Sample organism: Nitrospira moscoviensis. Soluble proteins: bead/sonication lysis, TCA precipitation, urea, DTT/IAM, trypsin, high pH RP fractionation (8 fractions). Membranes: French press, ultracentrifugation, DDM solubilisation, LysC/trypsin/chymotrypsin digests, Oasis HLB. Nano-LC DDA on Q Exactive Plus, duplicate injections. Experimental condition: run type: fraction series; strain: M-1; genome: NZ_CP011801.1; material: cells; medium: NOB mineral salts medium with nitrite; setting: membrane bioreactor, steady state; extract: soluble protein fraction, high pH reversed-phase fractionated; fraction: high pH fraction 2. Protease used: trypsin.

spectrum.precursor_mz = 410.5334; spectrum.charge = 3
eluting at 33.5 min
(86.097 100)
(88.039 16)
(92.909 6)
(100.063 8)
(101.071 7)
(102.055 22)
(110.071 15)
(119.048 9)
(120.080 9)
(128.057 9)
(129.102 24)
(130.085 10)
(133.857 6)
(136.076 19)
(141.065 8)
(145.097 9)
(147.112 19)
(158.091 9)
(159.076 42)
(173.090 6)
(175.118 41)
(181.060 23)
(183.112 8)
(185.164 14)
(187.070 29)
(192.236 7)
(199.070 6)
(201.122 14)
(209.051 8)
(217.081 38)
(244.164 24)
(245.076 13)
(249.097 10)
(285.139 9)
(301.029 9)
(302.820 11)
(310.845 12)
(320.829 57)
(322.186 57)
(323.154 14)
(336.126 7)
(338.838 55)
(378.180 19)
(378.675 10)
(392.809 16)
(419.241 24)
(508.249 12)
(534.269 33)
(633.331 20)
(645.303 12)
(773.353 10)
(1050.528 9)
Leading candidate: DEVIQHADFR
Confidence: 99%
Modifications: none
Elemental formula: C53H80N16O18
Matched intensity: 40%
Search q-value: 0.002
Species: Nitrospira moscoviensis
Neutral mass: 1228.578 Da
Order taken from the database: D1-E2, V3-Q5, A7-D8
Peak assignments: 175.118: y1, 322.186: y2, 508.249: y4, 645.303: y5, 323.154: y5++, 245.076: b2, 158.091: y1-NH3, 378.180: y6-H2O++, 378.675: y6-NH3++, 88.039: a1, 217.081: a2, 86.097: imm. L/I, 101.071: imm. Q, 102.055: imm. E, 110.071: imm. H, 120.080: imm. F